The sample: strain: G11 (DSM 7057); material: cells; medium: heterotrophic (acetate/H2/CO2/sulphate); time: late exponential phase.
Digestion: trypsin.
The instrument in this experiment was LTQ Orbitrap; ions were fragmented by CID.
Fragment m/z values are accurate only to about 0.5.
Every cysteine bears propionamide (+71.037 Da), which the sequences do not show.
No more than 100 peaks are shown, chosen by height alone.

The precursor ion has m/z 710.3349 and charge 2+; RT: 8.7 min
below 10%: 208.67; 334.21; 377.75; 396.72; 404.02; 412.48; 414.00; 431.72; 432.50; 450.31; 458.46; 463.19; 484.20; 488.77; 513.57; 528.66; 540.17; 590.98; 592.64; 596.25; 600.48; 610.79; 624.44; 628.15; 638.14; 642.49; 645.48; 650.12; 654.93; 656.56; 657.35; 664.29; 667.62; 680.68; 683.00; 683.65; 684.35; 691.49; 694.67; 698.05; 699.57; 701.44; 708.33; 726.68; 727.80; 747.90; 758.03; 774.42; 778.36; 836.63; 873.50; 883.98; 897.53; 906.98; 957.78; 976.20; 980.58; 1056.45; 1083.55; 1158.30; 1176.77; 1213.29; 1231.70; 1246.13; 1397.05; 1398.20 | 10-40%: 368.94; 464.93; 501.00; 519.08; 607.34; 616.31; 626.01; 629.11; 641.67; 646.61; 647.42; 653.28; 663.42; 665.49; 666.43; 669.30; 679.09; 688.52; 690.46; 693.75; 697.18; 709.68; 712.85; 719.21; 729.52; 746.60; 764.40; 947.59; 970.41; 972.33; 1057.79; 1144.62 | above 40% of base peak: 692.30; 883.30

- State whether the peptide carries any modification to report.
  No, there is none to report.

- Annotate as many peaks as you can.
  y7 at 699.57, y9 +PS at 883.30, y10 +S at 970.41, y12 +SS at 1144.62, y13 +S at 1231.70, b5 at 450.31, y13-H2O 2+ at 607.34, b6-H2O at 519.08, b9-H2O at 774.42, b7-H2O or y13 2+ at 616.31

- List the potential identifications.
  TSSSSSPSADTPAPK
P(correct): 0.99